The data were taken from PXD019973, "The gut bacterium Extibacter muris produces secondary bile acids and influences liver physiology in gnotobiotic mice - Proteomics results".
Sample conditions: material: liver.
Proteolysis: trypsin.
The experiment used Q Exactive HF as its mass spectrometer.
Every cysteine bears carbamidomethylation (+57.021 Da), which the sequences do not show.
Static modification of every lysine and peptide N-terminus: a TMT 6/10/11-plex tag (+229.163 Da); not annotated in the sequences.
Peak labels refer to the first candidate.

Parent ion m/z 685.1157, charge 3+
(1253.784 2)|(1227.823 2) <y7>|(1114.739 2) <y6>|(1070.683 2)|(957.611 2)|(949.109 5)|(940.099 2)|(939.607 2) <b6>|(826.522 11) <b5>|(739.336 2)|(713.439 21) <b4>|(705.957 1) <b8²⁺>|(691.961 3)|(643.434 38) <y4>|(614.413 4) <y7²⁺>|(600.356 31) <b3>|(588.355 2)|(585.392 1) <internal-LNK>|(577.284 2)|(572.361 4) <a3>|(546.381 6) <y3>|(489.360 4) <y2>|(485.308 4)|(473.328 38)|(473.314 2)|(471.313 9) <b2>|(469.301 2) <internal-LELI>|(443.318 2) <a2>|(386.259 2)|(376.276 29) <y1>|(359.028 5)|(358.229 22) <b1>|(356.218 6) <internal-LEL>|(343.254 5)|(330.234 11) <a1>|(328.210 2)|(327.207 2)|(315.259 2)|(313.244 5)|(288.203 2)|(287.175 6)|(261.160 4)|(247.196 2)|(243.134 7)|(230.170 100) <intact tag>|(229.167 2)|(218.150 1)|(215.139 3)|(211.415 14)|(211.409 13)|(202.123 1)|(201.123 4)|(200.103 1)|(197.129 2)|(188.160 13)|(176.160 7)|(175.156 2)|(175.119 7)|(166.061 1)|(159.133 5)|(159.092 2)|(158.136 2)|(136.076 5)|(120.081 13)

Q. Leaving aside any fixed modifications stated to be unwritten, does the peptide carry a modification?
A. The answer is no.

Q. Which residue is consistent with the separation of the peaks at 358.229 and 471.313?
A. A difference of 113.084 is observed; it matches leucine or isoleucine (L/I), residue mass 113.084.

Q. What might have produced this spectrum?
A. {"QLELILNKPGLK": "confident, 99%"}

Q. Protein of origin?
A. Aldo-keto reductase family 1 member D1 (Akr1d1, Q8VCX1), residues 174 to 185.

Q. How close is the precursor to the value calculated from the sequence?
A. -1.3 ppm, based on a calculated m/z of 685.1166.

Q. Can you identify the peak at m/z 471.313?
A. The signal at m/z 471.313 corresponds to b2, namely the first 2 residues (QL), charge 1+.

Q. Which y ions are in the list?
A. y1, y2, y3, y4, y6 and y7.